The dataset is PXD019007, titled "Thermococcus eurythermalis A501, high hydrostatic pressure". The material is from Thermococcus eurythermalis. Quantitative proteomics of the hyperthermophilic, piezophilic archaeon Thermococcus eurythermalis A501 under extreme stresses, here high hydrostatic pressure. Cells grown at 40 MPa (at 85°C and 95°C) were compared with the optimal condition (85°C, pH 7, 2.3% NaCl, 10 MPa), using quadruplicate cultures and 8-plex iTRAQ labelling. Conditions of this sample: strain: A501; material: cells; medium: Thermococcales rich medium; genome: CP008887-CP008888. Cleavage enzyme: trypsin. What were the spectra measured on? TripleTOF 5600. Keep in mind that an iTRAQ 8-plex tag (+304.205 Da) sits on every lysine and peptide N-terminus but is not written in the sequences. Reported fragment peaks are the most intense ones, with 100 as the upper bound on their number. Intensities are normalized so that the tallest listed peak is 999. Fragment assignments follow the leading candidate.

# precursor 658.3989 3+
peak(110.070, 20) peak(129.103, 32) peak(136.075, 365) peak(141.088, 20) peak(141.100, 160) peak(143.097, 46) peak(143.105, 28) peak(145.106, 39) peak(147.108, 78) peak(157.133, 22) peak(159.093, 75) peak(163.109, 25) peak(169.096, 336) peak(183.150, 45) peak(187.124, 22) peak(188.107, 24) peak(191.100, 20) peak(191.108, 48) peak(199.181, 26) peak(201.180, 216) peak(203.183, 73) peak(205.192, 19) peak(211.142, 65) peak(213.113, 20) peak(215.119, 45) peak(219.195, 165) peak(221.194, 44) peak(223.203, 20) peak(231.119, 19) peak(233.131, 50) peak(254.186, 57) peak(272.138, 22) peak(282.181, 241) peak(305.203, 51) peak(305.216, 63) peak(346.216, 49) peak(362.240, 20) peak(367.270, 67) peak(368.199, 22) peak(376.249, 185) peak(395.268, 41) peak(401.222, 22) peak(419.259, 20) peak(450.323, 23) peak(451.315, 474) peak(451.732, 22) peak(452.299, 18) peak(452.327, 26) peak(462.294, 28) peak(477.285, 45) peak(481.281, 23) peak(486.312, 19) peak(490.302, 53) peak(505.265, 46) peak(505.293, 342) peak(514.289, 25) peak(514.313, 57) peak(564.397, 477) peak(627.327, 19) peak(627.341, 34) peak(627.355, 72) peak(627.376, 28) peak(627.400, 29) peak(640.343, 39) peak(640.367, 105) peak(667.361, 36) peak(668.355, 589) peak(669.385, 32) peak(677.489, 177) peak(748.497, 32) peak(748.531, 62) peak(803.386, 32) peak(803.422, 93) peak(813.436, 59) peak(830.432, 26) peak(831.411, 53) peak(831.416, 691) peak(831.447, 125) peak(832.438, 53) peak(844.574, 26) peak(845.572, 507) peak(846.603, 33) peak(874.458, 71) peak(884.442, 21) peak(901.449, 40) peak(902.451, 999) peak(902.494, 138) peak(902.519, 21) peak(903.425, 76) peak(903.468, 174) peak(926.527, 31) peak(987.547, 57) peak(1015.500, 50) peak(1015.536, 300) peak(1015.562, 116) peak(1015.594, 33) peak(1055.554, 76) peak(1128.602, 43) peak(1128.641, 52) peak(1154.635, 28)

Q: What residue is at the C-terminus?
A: Lysine (K)

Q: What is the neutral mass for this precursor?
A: Take the m/z, subtract 1.00728, multiply what remains by 3, and you get 1972.175 Da.

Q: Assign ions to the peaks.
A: 451.315 (y1), 564.397 (y2), 677.489 (y3), 748.531 (y4), 845.572 (y5), 376.249 (b1), 505.293 (b2), 668.355 (b3), 831.416 (b4), 902.451 (b5), 1015.536 (b6), 1128.641 (b7), 884.442 (b5-H2O), 640.367 (a3), 803.422 (a4), 874.458 (a5), 987.547 (a6), 141.100 (internal PA-CO), 169.096 (internal PA), 183.150 (internal LP-CO), 211.142 (internal LP), 282.181 (internal LPA), 136.075 (immonium Y)

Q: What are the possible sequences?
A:
- AEYYAILPAIIK (prob. 99%)

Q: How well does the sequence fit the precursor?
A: Taking 658.4026 as the calculated m/z, the error equals -5.6 ppm.

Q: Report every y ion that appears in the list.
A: y1, y2, y3, y4 and y5.

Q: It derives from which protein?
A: CRISPR-associated protein Csx9 (TEU_06700, A0A097QUB0), residues 144 to 155.

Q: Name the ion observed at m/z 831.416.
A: It is b4 at m/z 831.416: the first 4 residues (AEYY), charge 1+.